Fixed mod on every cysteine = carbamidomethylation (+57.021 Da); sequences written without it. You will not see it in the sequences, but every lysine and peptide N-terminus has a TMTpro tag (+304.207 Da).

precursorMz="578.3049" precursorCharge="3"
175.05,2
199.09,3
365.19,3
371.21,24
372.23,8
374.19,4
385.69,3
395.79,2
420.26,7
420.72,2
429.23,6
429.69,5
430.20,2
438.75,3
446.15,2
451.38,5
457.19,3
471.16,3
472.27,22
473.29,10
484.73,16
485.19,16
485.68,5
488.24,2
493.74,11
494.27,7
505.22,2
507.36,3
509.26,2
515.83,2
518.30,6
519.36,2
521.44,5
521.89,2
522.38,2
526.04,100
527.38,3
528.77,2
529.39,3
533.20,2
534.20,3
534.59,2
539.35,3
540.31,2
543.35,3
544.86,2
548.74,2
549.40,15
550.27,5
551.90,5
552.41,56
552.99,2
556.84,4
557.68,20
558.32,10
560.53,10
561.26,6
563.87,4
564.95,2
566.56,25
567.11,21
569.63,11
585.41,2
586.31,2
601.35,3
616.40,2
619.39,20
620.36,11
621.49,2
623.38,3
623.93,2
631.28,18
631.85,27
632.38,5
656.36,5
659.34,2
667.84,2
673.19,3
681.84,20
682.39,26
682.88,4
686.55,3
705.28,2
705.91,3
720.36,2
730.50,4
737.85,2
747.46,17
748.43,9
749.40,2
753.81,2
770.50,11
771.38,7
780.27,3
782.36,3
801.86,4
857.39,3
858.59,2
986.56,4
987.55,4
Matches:
#1 FGFNSEQFTPVR [90%]
Elemental formula: C74[13C]7H118N18[15N]2O22
Share of listed intensity explained: 30%
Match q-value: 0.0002
Measured neutral mass: 1731.893 Da
Labelled peaks: 175.05 = y1, 371.21 = y3, 472.27 = y4, 619.39 = y5, 747.46 = y6, 374.19 = y6(2+), 438.75 = y7(2+), 509.26 = b2, 656.36 = b3, 770.50 = b4, 857.39 = b5, 986.56 = b6, 493.74 = b6(2+), 557.68 = b7(2+), 631.28 = b8(2+), 681.84 = b9(2+), 601.35 = y5-H2O, 484.73 = b6-H2O(2+), 372.23 = y3 iso1, 620.36 = y5 iso1, 748.43 = y6 iso1

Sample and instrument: Species sampled: Streptomyces formicae. Experimental condition: material: whole-cell biomass; medium: SFM agar; time: 5 days growth. The protein sample was treated with trypsin for digestion. Instrument: Orbitrap Eclipse (fragmentation by CID). Fragments were measured at unit resolution, so match them within 0.5 m/z.